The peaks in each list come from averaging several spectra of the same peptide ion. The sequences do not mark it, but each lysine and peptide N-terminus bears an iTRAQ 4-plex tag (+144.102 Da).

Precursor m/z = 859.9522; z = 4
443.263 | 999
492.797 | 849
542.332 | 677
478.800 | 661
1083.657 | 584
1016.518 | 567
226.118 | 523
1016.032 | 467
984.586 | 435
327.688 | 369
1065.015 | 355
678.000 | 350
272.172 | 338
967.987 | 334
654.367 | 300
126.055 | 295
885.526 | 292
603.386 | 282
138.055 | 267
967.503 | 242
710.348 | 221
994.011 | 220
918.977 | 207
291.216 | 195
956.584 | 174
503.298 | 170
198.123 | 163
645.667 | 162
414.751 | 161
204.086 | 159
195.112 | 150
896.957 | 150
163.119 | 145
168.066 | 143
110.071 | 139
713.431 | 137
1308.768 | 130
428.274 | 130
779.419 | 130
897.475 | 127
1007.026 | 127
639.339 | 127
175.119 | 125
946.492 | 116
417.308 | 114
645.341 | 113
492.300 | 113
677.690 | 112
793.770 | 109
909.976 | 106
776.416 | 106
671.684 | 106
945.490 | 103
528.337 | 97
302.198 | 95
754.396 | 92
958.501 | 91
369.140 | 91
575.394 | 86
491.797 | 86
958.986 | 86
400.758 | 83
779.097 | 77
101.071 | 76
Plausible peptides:
* KWPQGVVPQPPPSTPATTEITTT(+79.97)PERPR (confidence 60%)
* KWPQGVVPQPPPSTPATTEITT(+79.97)TPERPR (confidence 10%)
* KWPQGVVPQPPPSTPATTEIT(+79.97)TTPERPR (confidence 10%)
* KWPQGVVPQPPPSTPATT(+79.97)EITTTPERPR (confidence 5%)
* another sequence or form (confidence 15%)
Too few site-determining ions to place the modification firmly.
Source protein: Multifunctional protein CAD (Cad, B2RQC6) | Protein's organism: Mus musculus
Interpreted peaks, taking the likeliest candidate: imm(Q) 101.071 | y1 175.119 | PP internal 195.112 | PQ-CO internal 198.123 | PQ internal 226.118 | y2 272.172 | b2++ 302.198 | y5++ 327.688 | b4++ 414.751 | b1 417.308 | y3 428.274 | b5++ 443.263 | b6++ 492.797 | b7++ 542.332 | a2 575.394 | b2 603.386 | y5 654.367 | y18+++ 678.000 | y19+++ 710.348 | y14-H3PO4++ 776.416 | b5 885.526 | y17-H3PO4++ 918.977 | a6 956.584 | y18-H3PO4++ 967.503 | b6 984.586 | y19-H3PO4++ 1016.032 | y19-H3PO4++ isotope 1016.518 | y19++ 1065.015 | b7 1083.657 | b9 1308.768

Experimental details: The sample was obtained from Mus musculus. Method used for fragmentation: HCD.